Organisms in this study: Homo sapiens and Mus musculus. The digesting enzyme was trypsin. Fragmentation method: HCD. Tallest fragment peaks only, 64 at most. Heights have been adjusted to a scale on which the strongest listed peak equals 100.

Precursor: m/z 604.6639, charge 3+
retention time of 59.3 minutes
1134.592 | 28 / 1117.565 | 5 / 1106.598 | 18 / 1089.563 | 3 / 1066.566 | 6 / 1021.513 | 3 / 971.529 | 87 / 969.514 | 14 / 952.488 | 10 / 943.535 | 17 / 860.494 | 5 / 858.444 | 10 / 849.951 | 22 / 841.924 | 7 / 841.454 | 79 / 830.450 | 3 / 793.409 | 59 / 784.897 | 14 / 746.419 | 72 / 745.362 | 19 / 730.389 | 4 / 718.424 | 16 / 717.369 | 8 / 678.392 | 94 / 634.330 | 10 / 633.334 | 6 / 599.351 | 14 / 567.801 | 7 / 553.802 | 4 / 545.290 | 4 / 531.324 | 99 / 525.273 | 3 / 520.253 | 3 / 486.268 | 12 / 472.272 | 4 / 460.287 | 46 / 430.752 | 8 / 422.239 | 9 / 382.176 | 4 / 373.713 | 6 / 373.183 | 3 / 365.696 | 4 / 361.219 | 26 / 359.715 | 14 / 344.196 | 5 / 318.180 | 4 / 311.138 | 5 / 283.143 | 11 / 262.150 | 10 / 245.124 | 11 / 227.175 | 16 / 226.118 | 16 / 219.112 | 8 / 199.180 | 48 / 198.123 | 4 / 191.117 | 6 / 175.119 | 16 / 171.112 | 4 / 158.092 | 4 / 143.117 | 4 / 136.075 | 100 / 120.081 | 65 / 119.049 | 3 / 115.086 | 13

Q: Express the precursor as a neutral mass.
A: From (m/z − 1.00728) × 3 we get 1810.970 Da.

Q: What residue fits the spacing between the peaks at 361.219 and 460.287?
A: Gap 99.068: valine (V), residue mass 99.068.

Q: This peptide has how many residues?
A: 15 residues in total.

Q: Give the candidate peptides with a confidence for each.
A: IITRDFPQYFAVVSR [very high, 99%]

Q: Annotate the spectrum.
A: 120.081 (imm. F) | 136.075 (imm. Y) | 143.117 (int. AV-CO) | 158.092 (y_1-NH3) | 171.112 (int. AV) | 175.119 (y_1) | 191.117 (int. FA-CO) | 198.123 (int. PQ-CO) | 199.180 (a_2) | 219.112 (int. FA) | 226.118 (int. PQ) | 227.175 (b_2) | 245.124 (y_2-NH3) | 262.150 (y_2) | 283.143 (int. YF-CO) | 311.138 (int. YF) | 318.180 (int. FAV) | 344.196 (y_3-NH3) | 361.219 (y_3) | 373.183 (int. TRD) | 373.713 (b_6++) | 382.176 (int. YFA) | 422.239 (b_7++) | 460.287 (y_4) | 486.268 (b_8++) | 520.253 (int. TRDF) | 525.273 (y_9-NH3++) | 531.324 (y_5) | 567.801 (b_9++) | 599.351 (b_5) | 678.392 (y_6) | 718.424 (a_6) | 746.419 (b_6) | 784.897 (y_13-NH3++) | 793.409 (y_13++) | 841.454 (y_7) | 849.951 (y_14++) | 943.535 (a_8) | 952.488 (y_8-NH3) | 969.514 (y_8) | 971.529 (b_8) | 1066.566 (y_9) | 1106.598 (a_9) | 1117.565 (b_9-NH3) | 1134.592 (b_9)

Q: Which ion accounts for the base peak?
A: mz=136.075; ion=imm. Y; description=the immonium ion of tyrosine

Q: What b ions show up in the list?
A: b2, b5, b6, b7, b8 and b9.

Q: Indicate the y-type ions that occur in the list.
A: y1, y2, y3, y4, y5, y6, y7, y8, y9, y13 and y14.